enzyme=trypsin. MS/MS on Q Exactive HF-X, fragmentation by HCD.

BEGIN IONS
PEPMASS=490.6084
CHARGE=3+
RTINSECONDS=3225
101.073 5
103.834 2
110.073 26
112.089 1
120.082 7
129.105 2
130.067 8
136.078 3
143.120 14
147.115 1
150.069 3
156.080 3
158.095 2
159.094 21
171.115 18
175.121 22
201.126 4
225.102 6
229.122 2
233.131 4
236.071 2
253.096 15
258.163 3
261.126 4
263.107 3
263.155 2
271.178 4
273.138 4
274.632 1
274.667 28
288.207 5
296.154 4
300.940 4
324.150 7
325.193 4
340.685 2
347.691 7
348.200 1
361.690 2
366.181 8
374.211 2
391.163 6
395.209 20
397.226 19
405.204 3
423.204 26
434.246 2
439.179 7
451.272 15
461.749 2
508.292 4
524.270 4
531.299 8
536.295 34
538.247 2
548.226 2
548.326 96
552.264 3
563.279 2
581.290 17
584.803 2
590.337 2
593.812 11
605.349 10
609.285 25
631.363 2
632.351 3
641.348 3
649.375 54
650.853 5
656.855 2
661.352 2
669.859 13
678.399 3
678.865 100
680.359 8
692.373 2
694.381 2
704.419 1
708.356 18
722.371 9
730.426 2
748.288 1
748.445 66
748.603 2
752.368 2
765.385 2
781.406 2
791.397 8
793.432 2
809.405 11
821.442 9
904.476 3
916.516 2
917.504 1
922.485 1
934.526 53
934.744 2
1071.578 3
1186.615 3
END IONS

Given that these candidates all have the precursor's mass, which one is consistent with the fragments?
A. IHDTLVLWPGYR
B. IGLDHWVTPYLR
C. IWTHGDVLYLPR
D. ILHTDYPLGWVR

B, that is, IGLDHWVTPYLR. Ion matches (b and y): 4 for A, 20 for B, 8 for C and 2 for D.

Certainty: 0.99
Labelled peaks: y(11)(2+) at 678.87, y(4) at 548.33, y(6) at 748.45, y(5) at 649.38, y(7) at 934.53, y(8)(2+) at 536.30, y(4)(2+) at 274.67, int GLDH at 423.20, imm(H) at 110.07, y(1) at 175.12, imm(W) at 159.09, b(2) at 171.12, y(3) at 451.27, int DH at 253.10, a(2) at 143.12, y(11)-H2O(2+) at 669.86, y(9)(2+) at 593.81, b(6) at 722.37, b(7) at 821.44, y(4)-NH3 at 531.30, int LDH at 366.18, int HW at 324.15, int DHW at 439.18, int DH-CO at 225.10, y(2) at 288.21, int PY at 261.13, int PY-CO at 233.13, y(5)(2+) at 325.19, int VT at 201.13, int HWVT at 524.27, y(2)-NH3 at 271.18, int HW-CO at 296.15, int LDHW at 552.26, y(8) at 1071.58, b(8)-H2O at 904.48, y(5)-NH3 at 632.35, imm(Y) at 136.08, y(10)-H2O(2+) at 641.35, y(9) at 1186.62, b(6)(2+) at 361.69, int DHWV at 538.25, y(9)-H2O(2+) at 584.80, a(6) at 694.38, y(7)-H2O at 916.52, int LD at 229.12, y(3)-NH3 at 434.25, y(5)-H2O at 631.36, b(8)(2+) at 461.75, y(1)-NH3 at 158.10, int PYL at 374.21, b(8) at 922.49, y(7)-NH3 at 917.50, imm(R-NH3) at 112.09